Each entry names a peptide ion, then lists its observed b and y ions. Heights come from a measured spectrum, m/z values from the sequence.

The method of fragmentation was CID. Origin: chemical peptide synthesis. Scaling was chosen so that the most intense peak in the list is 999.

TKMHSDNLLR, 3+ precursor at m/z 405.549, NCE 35
1) [175.1190,152] [y1]
2) [181.0988,4] [b3²⁺]
3) [201.1472,31] [y3²⁺]
4) [230.1499,129] [b2]
5) [249.6283,114] [b4²⁺]
6) [258.1686,44] [y4²⁺]
7) [288.2030,329] [y2]
8) [293.1443,118] [b5²⁺]
9) [315.6821,46] [y5²⁺]
10) [350.6578,452] [b6²⁺]
11) [359.1981,147] [y6²⁺]
12) [361.1904,77] [b3]
13) [401.2871,70] [y3]
14) [427.7276,240] [y7²⁺]
15) [464.2213,120] [b8²⁺]
16) [493.2478,999] [y8²⁺]
17) [498.2493,282] [b4]
18) [515.3300,450] [y4]
19) [520.7633,89] [b9²⁺]
20) [557.2953,310] [y9²⁺]
21) [585.2814,28] [b5]
22) [630.3569,146] [y5]
23) [700.3083,45] [b6]
24) [717.3890,306] [y6]
25) [814.3512,10] [b7]
26) [854.4479,32] [y7]
27) [927.4353,8] [b8]
28) [985.4884,4] [y8]

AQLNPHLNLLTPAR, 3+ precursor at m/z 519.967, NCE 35
1) [172.1080,3] [y3²⁺]
2) [175.1190,11] [y1]
3) [200.1030,103] [b2]
4) [222.6319,3] [y4²⁺]
5) [246.1561,3] [y2]
6) [279.1739,4] [y5²⁺]
7) [313.1870,30] [b3]
8) [331.1745,4] [b6²⁺]
9) [343.2088,47] [y3]
10) [427.2299,45] [b4]
11) [444.2565,124] [y4]
12) [449.2794,11] [y8²⁺]
13) [501.2800,48] [b9²⁺]
14) [524.2827,1] [b5]
15) [557.3406,92] [y5]
16) [557.8220,92] [b10²⁺]
17) [566.3353,160] [y10²⁺]
18) [608.3458,30] [b11²⁺]
19) [623.3568,188] [y11²⁺]
20) [661.3416,9] [b6]
21) [670.4246,31] [y6]
22) [679.8988,999] [y12²⁺]
23) [692.3908,4] [b13²⁺]
24) [743.9281,5] [y13²⁺]
25) [774.4257,4] [b7]
26) [784.4676,23] [y7]
27) [888.4686,8] [b8]
28) [897.5516,6] [y8]
29) [1001.5527,7] [b9]
30) [1034.6106,1] [y9]
31) [1114.6367,1] [b10]
32) [1131.6633,1] [y10]
33) [1215.6844,1] [b11]

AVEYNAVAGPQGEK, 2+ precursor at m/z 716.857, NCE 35
1) [276.1554,8] [y2]
2) [300.1554,38] [b3]
3) [333.1768,50] [y3]
4) [393.2112,2] [y8²⁺]
5) [461.2354,16] [y4]
6) [463.2187,35] [b4]
7) [558.2882,172] [y5]
8) [567.2829,34] [y11²⁺]
9) [577.2617,74] [b5]
10) [615.3097,999] [y6]
11) [631.8042,230] [y12²⁺]
12) [648.2988,166] [b6]
13) [681.3384,25] [y13²⁺]
14) [686.3468,681] [y7]
15) [747.3672,159] [b7]
16) [785.4152,302] [y8]
17) [818.4043,365] [b8]
18) [856.4523,175] [y9]
19) [875.4258,97] [b9]
20) [970.4952,177] [y10]
21) [972.4785,10] [b10]
22) [1100.5371,52] [b11]
23) [1133.5586,111] [y11]
24) [1157.5586,18] [b12]
25) [1262.6012,44] [y12]
26) [1286.6012,50] [b13]

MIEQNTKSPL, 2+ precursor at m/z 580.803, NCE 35
1) [229.1547,675] [y2]
2) [245.1318,141] [b2]
3) [316.1867,292] [y3]
4) [330.1898,3] [y6²⁺]
5) [374.1744,79] [b3]
6) [394.2191,4] [y7²⁺]
7) [423.2129,6] [b7²⁺]
8) [444.2816,138] [y4]
9) [458.7404,78] [y8²⁺]
10) [466.7289,21] [b8²⁺]
11) [502.2330,77] [b4]
12) [515.2553,319] [b9²⁺]
13) [515.2824,319] [y9²⁺]
14) [545.3293,136] [y5]
15) [616.2759,70] [b5]
16) [659.3723,122] [y6]
17) [717.3236,122] [b6]
18) [787.4308,121] [y7]
19) [845.4186,341] [b7]
20) [916.4734,352] [y8]
21) [932.4506,999] [b8]
22) [1029.5034,31] [b9]
23) [1029.5575,31] [y9]

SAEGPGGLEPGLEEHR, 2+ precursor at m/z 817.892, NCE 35
1) [288.1190,1] [b3]
2) [312.1779,56] [y2]
3) [345.1405,6] [b4]
4) [441.2205,47] [y3]
5) [442.1932,6] [b5]
6) [499.2147,7] [b6]
7) [540.2776,7] [y9²⁺]
8) [556.2361,15] [b7]
9) [570.2631,76] [y4]
10) [597.2991,4] [y11²⁺]
11) [645.8255,128] [y12²⁺]
12) [669.3203,56] [b8]
13) [674.3362,291] [y13²⁺]
14) [683.3471,15] [y5]
15) [730.8362,4] [b15²⁺]
16) [738.8575,116] [y14²⁺]
17) [740.3686,34] [y6]
18) [774.3761,17] [y15²⁺]
19) [798.3629,208] [b9]
20) [837.4213,999] [y7]
21) [895.4156,6] [b10]
22) [952.4371,6] [b11]
23) [966.4639,264] [y8]
24) [1065.5211,36] [b12]
25) [1079.5480,76] [y9]
26) [1136.5695,65] [y10]
27) [1193.5909,19] [y11]
28) [1194.5637,34] [b13]
29) [1290.6437,38] [y12]
30) [1323.6063,24] [b14]
31) [1347.6652,17] [y13]
32) [1460.6652,30] [b15]
33) [1476.7078,1] [y14]

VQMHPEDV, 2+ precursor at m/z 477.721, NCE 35
1) [228.1343,275] [b2]
2) [233.1132,86] [y2]
3) [297.1469,1] [b5²⁺]
4) [359.1747,29] [b3]
5) [361.6682,20] [b6²⁺]
6) [362.1558,20] [y3]
7) [364.1576,3] [y6²⁺]
8) [419.1816,469] [b7²⁺]
9) [428.1869,100] [y7²⁺]
10) [459.2086,472] [y4]
11) [496.2337,331] [b4]
12) [593.2864,6] [b5]
13) [596.2675,82] [y5]
14) [722.3290,195] [b6]
15) [727.3079,999] [y6]
16) [837.3560,235] [b7]
17) [855.3665,128] [y7]

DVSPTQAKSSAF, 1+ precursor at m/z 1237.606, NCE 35
1) [399.1874,10] [b4]
2) [411.1874,2] [y4]
3) [500.2351,7] [b5]
4) [539.2824,246] [y5]
5) [610.3195,243] [y6]
6) [628.2937,68] [b6]
7) [699.3308,370] [b7]
8) [738.3781,64] [y7]
9) [827.4258,110] [b8]
10) [839.4258,33] [y8]
11) [914.4578,511] [b9]
12) [936.4785,713] [y9]
13) [1001.4898,448] [b10]
14) [1023.5106,452] [y10]
15) [1072.5270,999] [b11]
16) [1122.5790,544] [y11]

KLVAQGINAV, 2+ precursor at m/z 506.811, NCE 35
1) [189.1234,104] [y2]
2) [242.1863,70] [b2]
3) [299.1896,16] [b6²⁺]
4) [303.1663,198] [y3]
5) [341.2547,340] [b3]
6) [412.2918,337] [b4]
7) [412.7531,337] [b8²⁺]
8) [416.2504,38] [y4]
9) [448.2716,999] [b9²⁺]
10) [473.2718,220] [y5]
11) [540.3504,302] [b5]
12) [597.3719,33] [b6]
13) [601.3304,122] [y6]
14) [672.3675,288] [y7]
15) [710.4559,411] [b7]
16) [771.4359,55] [y8]
17) [824.4988,273] [b8]
18) [884.5200,29] [y9]
19) [895.5359,213] [b9]

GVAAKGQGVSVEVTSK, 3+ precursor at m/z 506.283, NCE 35
1) [147.1128,1] [y1]
2) [157.0972,27] [b2]
3) [168.0999,1] [y3²⁺]
4) [214.1368,1] [b5²⁺]
5) [228.1343,11] [b3]
6) [234.1448,7] [y2]
7) [282.1554,2] [y5²⁺]
8) [299.1714,9] [b4]
9) [306.6768,3] [b7²⁺]
10) [331.6896,15] [y6²⁺]
11) [335.1876,14] [b8²⁺]
12) [335.1925,14] [y3]
13) [375.2056,87] [y7²⁺]
14) [384.7218,98] [b9²⁺]
15) [424.7398,10] [y8²⁺]
16) [427.2664,9] [b5]
17) [428.2378,28] [b10²⁺]
18) [434.2609,21] [y4]
19) [453.2505,10] [y9²⁺]
20) [477.7720,21] [b11²⁺]
21) [484.2878,36] [b6]
22) [517.2798,1] [y10²⁺]
23) [542.2933,28] [b12²⁺]
24) [545.7906,6] [y11²⁺]
25) [563.3035,76] [y5]
26) [591.8275,20] [b13²⁺]
27) [612.3464,18] [b7]
28) [642.3513,27] [b14²⁺]
29) [645.3566,63] [y13²⁺]
30) [662.3719,41] [y6]
31) [669.3679,29] [b8]
32) [680.8752,999] [y14²⁺]
33) [685.8674,5] [b15²⁺]
34) [730.4094,1] [y15²⁺]
35) [749.4039,188] [y7]
36) [768.4363,48] [b9]
37) [848.4724,2] [y8]
38) [855.4683,9] [b10]
39) [905.4938,3] [y9]
40) [954.5367,1] [b11]
41) [1083.5793,1] [b12]
42) [1090.5739,1] [y11]
43) [1218.6688,1] [y12]

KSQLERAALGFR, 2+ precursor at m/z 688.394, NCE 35
1) [216.1343,20] [b2]
2) [322.1874,50] [y2]
3) [344.1928,78] [b3]
4) [371.7140,31] [b6²⁺]
5) [379.2088,125] [y3]
6) [395.7378,69] [y7²⁺]
7) [407.2325,17] [b7²⁺]
8) [457.2769,59] [b4]
9) [460.2591,92] [y8²⁺]
10) [492.2929,119] [y4]
11) [499.2931,77] [b9²⁺]
12) [563.3300,170] [y5]
13) [580.8304,197] [y10²⁺]
14) [586.3195,162] [b5]
15) [601.3380,133] [b11²⁺]
16) [624.3464,999] [y11²⁺]
17) [634.3671,465] [y6]
18) [742.4206,135] [b6]
19) [790.4683,379] [y7]
20) [813.4577,81] [b7]
21) [884.4948,114] [b8]
22) [919.5108,75] [y8]
23) [997.5789,195] [b9]
24) [1032.5948,16] [y9]
25) [1054.6003,87] [b10]
26) [1160.6534,47] [y10]
27) [1201.6688,402] [b11]
28) [1247.6855,272] [y11]